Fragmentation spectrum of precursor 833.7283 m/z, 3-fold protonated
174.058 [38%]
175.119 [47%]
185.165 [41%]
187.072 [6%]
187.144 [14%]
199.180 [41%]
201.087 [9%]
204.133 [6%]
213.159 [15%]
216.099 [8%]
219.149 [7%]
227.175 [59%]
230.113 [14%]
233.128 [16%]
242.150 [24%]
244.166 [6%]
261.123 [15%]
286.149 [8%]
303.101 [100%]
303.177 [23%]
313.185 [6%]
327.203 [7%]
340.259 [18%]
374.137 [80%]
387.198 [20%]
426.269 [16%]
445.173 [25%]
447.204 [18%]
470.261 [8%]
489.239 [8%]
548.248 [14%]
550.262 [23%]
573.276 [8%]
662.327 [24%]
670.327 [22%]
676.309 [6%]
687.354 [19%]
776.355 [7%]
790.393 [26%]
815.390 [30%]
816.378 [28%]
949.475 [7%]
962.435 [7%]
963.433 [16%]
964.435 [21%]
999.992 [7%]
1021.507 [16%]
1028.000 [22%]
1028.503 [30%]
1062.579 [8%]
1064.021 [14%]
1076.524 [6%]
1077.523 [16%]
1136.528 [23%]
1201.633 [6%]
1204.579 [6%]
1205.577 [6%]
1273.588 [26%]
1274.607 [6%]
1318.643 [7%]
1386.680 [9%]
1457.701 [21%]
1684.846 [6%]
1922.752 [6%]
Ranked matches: {"[+42.0106]-MEAAGGGGAAGGIALHDFSGQLGEQR": "firm"}
Modified residues: acetylation on the N-terminus; Formula: C104H163N33O37S; Theoretical neutral mass: 2498.1608 Da; Precursor mass error: +0.9 ppm; Share of listed intensity explained: 42%; Bond coverage: 13 of 25; Protein: Proteasome assembly chaperone 4 (PSMG4, A0A674H114); Organism: Taeniopygia guttata; Order not shown by the fragments: G5-A10, G11-I13, F18-L22, G23-E24
Annotated peaks: 174.058 b1, 175.119 y1, 242.150 int. GIA, 286.149 y2-NH3, 303.101 b2, 303.177 y2, 374.137 b3, 445.173 b4, 489.239 y4, 1021.507 y9, 1028.000 y22++, 1028.503 y22++ M+1, 1136.528 y10, 1273.588 y11, 1386.680 y12, 1457.701 y13, 1684.846 y16

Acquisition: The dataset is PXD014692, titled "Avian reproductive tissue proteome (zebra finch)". Taxon: Taeniopygia guttata. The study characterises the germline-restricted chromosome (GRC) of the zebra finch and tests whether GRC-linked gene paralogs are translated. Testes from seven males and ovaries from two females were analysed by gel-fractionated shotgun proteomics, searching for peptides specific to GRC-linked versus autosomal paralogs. Proteolytic enzyme: trypsin. Recorded with HCD fragmentation (instrument: Q Exactive).